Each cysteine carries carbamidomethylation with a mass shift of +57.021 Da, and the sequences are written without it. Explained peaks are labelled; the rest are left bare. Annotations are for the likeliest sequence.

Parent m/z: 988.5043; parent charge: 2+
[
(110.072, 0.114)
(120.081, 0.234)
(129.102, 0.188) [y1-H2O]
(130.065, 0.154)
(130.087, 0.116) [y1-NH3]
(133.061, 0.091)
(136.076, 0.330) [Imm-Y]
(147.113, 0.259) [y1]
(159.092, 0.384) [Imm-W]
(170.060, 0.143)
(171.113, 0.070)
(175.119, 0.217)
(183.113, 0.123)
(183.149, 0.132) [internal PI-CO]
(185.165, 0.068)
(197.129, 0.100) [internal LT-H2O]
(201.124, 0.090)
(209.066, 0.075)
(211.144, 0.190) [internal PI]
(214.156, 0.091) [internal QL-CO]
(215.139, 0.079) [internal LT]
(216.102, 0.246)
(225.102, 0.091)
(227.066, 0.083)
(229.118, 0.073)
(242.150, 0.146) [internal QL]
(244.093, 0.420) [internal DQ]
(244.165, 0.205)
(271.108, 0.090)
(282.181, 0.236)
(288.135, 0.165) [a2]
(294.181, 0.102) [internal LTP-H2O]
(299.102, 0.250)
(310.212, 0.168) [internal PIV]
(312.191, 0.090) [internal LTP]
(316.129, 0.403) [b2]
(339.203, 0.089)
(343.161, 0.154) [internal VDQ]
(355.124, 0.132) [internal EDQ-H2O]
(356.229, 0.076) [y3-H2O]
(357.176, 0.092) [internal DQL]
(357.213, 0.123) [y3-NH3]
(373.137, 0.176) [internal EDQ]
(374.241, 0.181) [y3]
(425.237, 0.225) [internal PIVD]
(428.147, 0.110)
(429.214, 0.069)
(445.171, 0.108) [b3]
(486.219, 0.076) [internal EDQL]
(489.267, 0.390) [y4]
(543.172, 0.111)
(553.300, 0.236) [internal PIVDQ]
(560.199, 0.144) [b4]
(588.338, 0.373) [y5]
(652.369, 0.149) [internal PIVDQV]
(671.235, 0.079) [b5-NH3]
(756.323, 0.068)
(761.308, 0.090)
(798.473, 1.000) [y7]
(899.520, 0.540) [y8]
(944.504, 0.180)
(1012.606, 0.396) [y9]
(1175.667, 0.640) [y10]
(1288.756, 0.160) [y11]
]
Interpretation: WEEDQLYLTPIVDQVK (99%)
Formula: C91H138N20O29
Error: +0.1 ppm
Intensity explained: 72%
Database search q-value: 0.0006
Species: Spodoptera frugiperda
Observed mass: 1974.994 Da
Order not shown by the fragments: W1-E2, P10-I11, Q14-V15

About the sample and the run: Species listed for the study: Spodoptera frugiperda and Trichoplusia ni. Recorded for this sample: strain: Sf21; material: cells; extract: tryptic peptides, high pH reversed-phase prefractionated; method: MaxQuant Andromeda peak list, HCD FTMS. Proteins were digested with trypsin. The software merged each recognised isotope cluster into one peak at charge 1.